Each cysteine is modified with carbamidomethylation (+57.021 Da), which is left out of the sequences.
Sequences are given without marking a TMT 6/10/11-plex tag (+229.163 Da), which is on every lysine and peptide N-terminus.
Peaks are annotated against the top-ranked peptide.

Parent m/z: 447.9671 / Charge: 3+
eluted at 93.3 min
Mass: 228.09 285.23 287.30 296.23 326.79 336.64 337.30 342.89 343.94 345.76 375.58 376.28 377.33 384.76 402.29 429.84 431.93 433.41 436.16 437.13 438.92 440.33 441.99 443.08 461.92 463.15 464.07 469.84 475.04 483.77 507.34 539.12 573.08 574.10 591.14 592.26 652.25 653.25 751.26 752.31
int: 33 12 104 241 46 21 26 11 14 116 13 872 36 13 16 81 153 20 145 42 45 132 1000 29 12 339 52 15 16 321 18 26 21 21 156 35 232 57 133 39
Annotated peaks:
463.15: y2 +SK
591.14: y3 +Q
296.23: y3(2+)
345.76: y4(2+) +V
539.12: b3 +IPV
652.25: b4 +L
326.79: b4(2+)
751.26: b5 +V
440.33: b6(2+) +Q
483.77: b7(2+) +S
573.08: y3-H2O
574.10: y3-NH3
336.64: y4-H2O(2+)
376.28: b5(2+) or y1
441.99: p-H2O(3+)
464.07: y2 isotope
592.26: y3 isotope
653.25: b4 isotope
752.31: b5 isotope
Plausible peptides:
1. IPVLVQSK (0.99)
Chemical formula: C57[13C]8H114N12[15N]2O15
Precursor mass error: -0.2 ppm
Intensity explained: 82%
Backbone bonds with an ion: 5 of 7
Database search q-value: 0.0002
Protein match: GTP-binding protein 1 (Gtpbp1, O08582)
Organism: Mus musculus
Residues the ladder does not order: I1-V3

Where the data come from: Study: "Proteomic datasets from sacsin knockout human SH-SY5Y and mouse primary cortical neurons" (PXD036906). This one is from Mus musculus. Lysates acetone precipitated, reduced, alkylated, trypsin digested, TMT labelled and mixed, high pH reversed-phase fractionated into 24 concatenated fractions; nanoLC C18 on Orbitrap Fusion Lumos in SPS-MS3 mode. The digestion used trypsin. Frag. method: CID. MS2 resolution: low (0.5 m/z tolerance).